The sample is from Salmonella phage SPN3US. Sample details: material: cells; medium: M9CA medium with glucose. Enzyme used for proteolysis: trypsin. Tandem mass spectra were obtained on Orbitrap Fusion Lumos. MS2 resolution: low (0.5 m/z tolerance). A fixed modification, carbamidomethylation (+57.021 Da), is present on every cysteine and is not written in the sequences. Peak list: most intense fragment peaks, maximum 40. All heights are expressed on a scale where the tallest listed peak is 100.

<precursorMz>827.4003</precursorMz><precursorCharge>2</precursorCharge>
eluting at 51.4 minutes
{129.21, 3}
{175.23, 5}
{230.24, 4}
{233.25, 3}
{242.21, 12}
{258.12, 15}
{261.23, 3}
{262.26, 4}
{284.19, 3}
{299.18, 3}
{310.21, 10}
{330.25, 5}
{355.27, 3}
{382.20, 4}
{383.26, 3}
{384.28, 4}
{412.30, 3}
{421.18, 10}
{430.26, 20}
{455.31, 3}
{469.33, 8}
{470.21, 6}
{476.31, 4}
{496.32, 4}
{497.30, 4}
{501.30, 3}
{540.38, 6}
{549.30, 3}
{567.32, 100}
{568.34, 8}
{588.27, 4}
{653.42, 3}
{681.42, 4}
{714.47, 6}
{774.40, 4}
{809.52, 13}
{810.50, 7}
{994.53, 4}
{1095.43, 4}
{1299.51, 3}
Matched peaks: 262.26 y2 +DK, 430.26 y4 +PA, 501.30 y5 +A, 588.27 y6 +S, 774.40 y8 +GE, 469.33 y9²⁺ +Y, 994.53 y10 +G, 1095.43 y11 +T, 1299.51 y13 +GM[Oxidation], 242.21 b3 +GAI, 355.27 b4 +I, 384.28 a5
Peptide: GAIIGM[Oxidation]TGYGESAPADK (confidence 0.90)
Precursor mass error: +8.7 ppm
Explained intensity: 23%
Bonds covered: 10 of 16
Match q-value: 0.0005
Observed mass: 1652.786 Da